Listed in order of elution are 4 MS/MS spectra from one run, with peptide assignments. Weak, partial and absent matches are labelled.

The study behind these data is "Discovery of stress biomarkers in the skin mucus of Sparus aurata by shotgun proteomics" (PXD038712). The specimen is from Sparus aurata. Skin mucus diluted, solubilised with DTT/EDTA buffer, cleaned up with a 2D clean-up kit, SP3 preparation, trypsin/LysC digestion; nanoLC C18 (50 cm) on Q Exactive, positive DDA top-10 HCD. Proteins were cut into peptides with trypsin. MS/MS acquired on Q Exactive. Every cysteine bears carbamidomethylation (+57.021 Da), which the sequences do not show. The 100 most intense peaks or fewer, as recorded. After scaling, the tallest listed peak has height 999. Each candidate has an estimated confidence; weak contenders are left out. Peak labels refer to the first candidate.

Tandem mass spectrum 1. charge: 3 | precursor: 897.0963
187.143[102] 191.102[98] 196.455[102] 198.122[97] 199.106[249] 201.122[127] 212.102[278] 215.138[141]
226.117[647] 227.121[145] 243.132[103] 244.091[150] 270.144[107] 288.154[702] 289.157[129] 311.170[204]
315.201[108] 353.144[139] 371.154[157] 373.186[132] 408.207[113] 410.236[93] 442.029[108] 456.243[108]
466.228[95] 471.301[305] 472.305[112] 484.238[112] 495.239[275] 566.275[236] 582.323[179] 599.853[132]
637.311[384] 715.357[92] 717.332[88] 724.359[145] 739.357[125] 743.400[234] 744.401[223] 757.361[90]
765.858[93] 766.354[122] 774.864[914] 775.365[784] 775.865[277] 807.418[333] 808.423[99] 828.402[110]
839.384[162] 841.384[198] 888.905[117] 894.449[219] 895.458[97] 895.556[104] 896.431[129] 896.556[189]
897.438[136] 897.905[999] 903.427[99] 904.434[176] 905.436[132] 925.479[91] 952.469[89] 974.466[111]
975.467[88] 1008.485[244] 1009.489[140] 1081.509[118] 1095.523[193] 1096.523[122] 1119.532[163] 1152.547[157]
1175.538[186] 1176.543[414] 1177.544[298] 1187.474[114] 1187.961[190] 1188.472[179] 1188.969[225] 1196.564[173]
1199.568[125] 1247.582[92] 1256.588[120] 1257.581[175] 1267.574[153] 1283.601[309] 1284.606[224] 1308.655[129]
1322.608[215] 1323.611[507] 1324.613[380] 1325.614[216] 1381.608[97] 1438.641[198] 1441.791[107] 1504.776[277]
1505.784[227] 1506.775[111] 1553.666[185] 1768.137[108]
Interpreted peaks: no assignments
Candidate sequences: no reliable match

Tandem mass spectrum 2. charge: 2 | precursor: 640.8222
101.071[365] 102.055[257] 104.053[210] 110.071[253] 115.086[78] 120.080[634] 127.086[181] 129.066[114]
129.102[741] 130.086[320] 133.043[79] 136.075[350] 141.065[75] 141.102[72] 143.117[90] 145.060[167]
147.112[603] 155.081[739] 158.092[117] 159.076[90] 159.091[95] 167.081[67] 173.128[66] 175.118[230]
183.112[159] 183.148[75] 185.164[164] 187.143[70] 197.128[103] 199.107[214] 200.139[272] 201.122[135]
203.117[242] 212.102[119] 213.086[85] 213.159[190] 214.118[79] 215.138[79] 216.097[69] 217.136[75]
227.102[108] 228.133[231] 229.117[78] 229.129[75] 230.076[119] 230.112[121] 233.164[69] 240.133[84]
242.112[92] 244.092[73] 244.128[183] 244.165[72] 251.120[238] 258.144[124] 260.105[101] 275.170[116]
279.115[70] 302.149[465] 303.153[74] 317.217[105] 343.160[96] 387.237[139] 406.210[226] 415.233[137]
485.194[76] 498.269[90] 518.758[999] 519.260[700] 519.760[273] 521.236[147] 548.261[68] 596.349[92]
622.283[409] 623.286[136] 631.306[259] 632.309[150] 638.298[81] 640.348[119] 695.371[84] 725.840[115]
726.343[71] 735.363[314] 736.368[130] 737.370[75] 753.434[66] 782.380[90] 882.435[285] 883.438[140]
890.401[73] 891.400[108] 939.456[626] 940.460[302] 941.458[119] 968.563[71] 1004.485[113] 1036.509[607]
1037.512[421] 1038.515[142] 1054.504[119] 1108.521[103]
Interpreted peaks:
147.112,y1
275.170,y2
406.210,y3
521.236,y4
622.283,y5
735.363,y6
882.435,y7
939.456,y8
1036.509,y9
518.758,y9^2+
145.060,b2
244.128,b3
129.102,y1-H2O
130.086,y1-NH3
258.144,y2-NH3
302.149,int(PGF)
415.233,int(PGFL)
631.306,int(PGFLTD)
101.071,Imm-Q
104.053,Imm-M
120.080,Imm-F
303.153,int(PGF) 13C
519.260,y9^2+ 13C
519.760,y9^2+ 13C2
623.286,y5 13C
632.309,int(PGFLTD) 13C
736.368,y6 13C
737.370,y6 13C2
883.438,y7 13C
940.460,y8 13C
941.458,y8 13C2
1037.512,y9 13C
1038.515,y9 13C2
Candidate sequences:
- SGVPGFLTDMQK via the M+1 peak (90%)
Explained intensity: 56%

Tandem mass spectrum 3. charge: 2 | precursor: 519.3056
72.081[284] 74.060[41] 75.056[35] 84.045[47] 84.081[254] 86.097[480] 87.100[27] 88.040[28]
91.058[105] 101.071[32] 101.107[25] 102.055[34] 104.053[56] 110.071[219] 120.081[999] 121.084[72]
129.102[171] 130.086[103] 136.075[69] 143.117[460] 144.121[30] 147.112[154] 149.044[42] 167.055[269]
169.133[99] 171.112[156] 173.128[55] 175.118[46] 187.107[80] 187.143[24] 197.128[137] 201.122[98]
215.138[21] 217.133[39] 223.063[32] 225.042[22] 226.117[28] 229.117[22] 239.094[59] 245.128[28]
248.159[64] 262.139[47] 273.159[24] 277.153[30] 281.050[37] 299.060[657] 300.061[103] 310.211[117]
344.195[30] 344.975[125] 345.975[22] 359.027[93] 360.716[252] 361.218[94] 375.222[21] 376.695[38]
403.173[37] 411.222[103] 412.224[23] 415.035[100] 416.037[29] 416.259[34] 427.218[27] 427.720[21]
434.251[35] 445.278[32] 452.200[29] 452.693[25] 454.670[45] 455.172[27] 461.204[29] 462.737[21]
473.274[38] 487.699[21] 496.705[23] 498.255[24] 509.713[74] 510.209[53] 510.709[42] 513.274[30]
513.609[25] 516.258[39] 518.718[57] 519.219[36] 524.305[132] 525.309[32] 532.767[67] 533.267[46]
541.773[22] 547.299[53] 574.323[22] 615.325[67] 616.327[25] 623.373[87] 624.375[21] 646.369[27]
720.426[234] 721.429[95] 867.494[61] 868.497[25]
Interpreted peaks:
147.112,y1
248.159,y2
411.222,y3
524.305,y4
623.373,y5
720.426,y6
360.716,y6^2+
867.494,y7
434.251,y7^2+
171.112,b2
129.102,y1-H2O
130.086,y1-NH3
143.117,a2
169.133,int(PV-CO)
197.128,int(PV)
217.133,int(FP-CO)
245.128,int(FP)
277.153,int(LY)
310.211,int(PVL)
344.195,int(FPV)
473.274,int(PVLY)
574.323,int(PVLYT)
72.081,Imm-V
74.060,Imm-T
84.081,Imm-K-NH3
86.097,Imm-L/I
101.107,Imm-K
120.081,Imm-F
136.075,Imm-Y
87.100,Imm-L/I 13C
121.084,Imm-F 13C
144.121,a2 13C
361.218,y6^2+ 13C
412.224,y3 13C
525.309,y4 13C
624.375,y5 13C
721.429,y6 13C
868.497,y7 13C
Candidate sequences:
- GIFPVLYTK (90%)
Explained intensity: 58%

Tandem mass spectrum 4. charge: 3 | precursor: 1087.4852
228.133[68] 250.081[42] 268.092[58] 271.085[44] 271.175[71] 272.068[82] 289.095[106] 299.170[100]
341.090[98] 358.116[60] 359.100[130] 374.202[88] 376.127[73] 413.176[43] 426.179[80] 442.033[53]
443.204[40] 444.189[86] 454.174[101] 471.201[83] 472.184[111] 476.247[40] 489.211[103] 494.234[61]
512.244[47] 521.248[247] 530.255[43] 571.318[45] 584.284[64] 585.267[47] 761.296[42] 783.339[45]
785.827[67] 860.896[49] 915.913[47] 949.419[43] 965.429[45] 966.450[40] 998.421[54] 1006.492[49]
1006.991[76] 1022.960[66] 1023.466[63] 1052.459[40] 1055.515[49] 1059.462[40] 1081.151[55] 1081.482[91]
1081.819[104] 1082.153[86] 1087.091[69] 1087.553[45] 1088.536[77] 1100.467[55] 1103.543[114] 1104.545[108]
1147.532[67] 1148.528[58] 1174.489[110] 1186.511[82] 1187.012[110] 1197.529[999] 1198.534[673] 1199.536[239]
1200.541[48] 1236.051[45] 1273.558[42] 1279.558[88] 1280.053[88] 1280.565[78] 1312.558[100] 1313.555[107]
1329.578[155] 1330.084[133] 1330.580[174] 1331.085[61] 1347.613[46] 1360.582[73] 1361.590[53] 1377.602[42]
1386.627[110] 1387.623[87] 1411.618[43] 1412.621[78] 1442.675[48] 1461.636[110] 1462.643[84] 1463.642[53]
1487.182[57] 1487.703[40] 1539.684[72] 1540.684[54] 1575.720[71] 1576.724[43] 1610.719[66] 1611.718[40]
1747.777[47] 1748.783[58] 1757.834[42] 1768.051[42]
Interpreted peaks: no assignments
Candidate sequences: no reliable match